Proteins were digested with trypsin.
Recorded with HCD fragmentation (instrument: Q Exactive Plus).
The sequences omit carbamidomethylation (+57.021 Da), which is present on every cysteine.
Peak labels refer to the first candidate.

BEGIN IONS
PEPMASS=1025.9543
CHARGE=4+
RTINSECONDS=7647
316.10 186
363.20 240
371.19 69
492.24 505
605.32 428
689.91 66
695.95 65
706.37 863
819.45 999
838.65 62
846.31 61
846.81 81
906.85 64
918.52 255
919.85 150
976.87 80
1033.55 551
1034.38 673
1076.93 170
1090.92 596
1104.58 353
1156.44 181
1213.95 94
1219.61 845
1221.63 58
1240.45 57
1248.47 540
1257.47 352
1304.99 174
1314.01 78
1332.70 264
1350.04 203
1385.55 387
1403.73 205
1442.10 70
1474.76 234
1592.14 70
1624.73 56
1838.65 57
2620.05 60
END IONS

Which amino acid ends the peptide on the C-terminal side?
Arginine, written R.

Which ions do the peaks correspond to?
| m/z | ion |
|---|---|
| 363.20 | y3 |
| 371.19 | AALD internal |
| 492.24 | y4 |
| 605.32 | y5 |
| 706.37 | y6 |
| 819.45 | y7 |
| 838.65 | b20+++ |
| 846.31 | b13++ |
| 846.81 | b13++ 13C |
| 918.52 | y8 |
| 919.85 | b14++ |
| 976.87 | b15++ |
| 1033.55 | y9 |
| 1034.38 | b16++ |
| 1090.92 | b17++ |
| 1104.58 | y10 |
| 1156.44 | b18++ |
| 1213.95 | b19++ |
| 1219.61 | y11 |
| 1248.47 | b20-H2O++ |
| 1257.47 | b20++ |
| 1314.01 | b21++ |
| 1332.70 | y12 |
| 1403.73 | y13 |
| 1474.76 | y14 |
| 1592.14 | b27++ |

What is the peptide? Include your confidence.
DDTQIHTHMCYCEFNDIMDSIAALDADVITIETSR - very high, 99%

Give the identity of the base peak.
m/z 819.45: y7, the last 7 residues (ITIETSR), charge 1+.